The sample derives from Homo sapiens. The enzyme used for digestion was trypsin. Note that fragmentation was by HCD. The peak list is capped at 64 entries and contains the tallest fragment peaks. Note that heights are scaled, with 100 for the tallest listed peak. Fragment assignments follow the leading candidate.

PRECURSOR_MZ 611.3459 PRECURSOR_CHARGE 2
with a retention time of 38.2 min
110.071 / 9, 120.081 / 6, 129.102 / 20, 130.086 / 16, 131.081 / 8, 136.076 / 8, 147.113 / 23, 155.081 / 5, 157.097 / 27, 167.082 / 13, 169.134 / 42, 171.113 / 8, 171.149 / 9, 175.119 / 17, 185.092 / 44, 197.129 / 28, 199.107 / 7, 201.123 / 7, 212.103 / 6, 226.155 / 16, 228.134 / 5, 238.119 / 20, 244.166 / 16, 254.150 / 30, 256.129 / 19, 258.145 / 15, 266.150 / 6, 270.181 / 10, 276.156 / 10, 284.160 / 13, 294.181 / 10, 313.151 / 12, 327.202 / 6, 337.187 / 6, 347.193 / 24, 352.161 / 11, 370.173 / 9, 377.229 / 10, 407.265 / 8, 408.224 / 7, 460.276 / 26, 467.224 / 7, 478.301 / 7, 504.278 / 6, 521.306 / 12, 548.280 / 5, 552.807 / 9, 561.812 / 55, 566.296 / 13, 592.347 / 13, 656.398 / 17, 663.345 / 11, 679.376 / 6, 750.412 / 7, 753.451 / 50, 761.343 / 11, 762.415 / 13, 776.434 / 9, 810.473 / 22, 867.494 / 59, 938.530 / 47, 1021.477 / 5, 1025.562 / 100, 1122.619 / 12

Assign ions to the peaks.
147.113 is y1+, 276.156 is y2+, 347.193 is y3+, 460.276 is y4+, 656.398 is y6+, 753.451 is y7+, 377.229 is y7++, 810.473 is y8+, 867.494 is y9+, 938.530 is y10+, 1025.562 is y11+, 1122.619 is y12+, 561.812 is y12++, 197.129 is b2+, 284.160 is b3+, 566.296 is b7+, 663.345 is b8+, 762.415 is b9+, 129.102 is y1-H2O+, 130.086 is y1-NH3+, 258.145 is y2-H2O+, 504.278 is y11-H2O++, 552.807 is y12-H2O++, 266.150 is b3-H2O+, 337.187 is b4-H2O+, 548.280 is b7-H2O+, 169.134 is a2+, 155.081 is internal GP, 157.097 is internal PS-CO, 167.082 is internal PS-H2O, 185.092 is internal PS, 212.103 is internal GGP, 238.119 is internal PSA-H2O, 256.129 is internal PSA, 294.181 is internal PPV, 313.151 is internal PSAG, 370.173 is internal PSAGG, 407.265 is internal PPVL, 467.224 is internal PSAGGP, 478.301 is internal PPVLA

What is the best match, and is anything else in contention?
VPSAGGPPVLAEK (99%)

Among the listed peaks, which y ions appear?
y1, y2, y3, y4, y6, y7, y8, y9, y10, y11 and y12.